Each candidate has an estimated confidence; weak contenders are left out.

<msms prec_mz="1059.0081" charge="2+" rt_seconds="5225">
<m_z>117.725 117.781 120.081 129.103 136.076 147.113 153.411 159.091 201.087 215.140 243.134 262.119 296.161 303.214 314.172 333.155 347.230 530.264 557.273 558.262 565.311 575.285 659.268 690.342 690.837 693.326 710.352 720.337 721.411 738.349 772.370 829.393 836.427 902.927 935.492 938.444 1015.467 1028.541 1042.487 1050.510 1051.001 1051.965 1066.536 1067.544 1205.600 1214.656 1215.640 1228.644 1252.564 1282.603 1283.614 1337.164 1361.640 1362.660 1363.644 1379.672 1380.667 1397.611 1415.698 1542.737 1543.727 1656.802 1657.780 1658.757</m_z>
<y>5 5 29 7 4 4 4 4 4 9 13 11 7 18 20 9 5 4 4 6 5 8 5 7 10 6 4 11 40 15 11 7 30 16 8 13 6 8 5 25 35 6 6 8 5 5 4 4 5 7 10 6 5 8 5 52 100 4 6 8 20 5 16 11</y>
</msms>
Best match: ELAFNYPSEMVN(+0.98)GVFDRK, probability 0.99
Modified residues: deamidation on N12 | Formula: C95H141N23O30S | Calculated mass: 2115.9935 Da | Mass error: +3.8 ppm | Share of listed intensity explained: 54% | Cleavages seen: 13 of 17 | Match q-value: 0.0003 | Neutral mass: 2116.002 Da | Order not fixed by the main ion series: E1-L2, S8-E9, G13-V14, F15-D16
Fragment assignments:
120.08: F immonium
129.10: y(1)-18
136.08: Y immonium
147.11: y(1)
215.14: a(2)
243.13: b(2)
262.12: internal FN
296.16: b(3)-18
303.21: y(2)
314.17: b(3)
333.16: internal AFN
557.27: b(5)-18
558.26: b(5)-17
565.31: y(4)
575.29: b(5)
659.27: internal PSEMVN(+0.98)
690.34: y(12)^2+
690.84: y(12)^2+ isotope
710.35: a(6)
720.34: b(6)-18
721.41: y(6)
738.35: b(6)
836.43: y(7)
935.49: y(8)
1050.51: p-17^2+
1066.54: y(9)
1282.60: y(11)
1283.61: y(11) isotope
1361.64: y(12)-18
1362.66: y(12)-17
1379.67: y(12)
1542.74: y(13)
1656.80: y(14)

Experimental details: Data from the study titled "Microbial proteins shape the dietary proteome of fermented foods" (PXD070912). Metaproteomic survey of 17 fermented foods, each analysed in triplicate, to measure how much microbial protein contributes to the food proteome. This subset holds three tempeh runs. Sample details: material: tempeh; extract: SDS lysate, S-Trap tryptic peptides. Protease: trypsin. Acquisition: HCD on Orbitrap Exploris 480.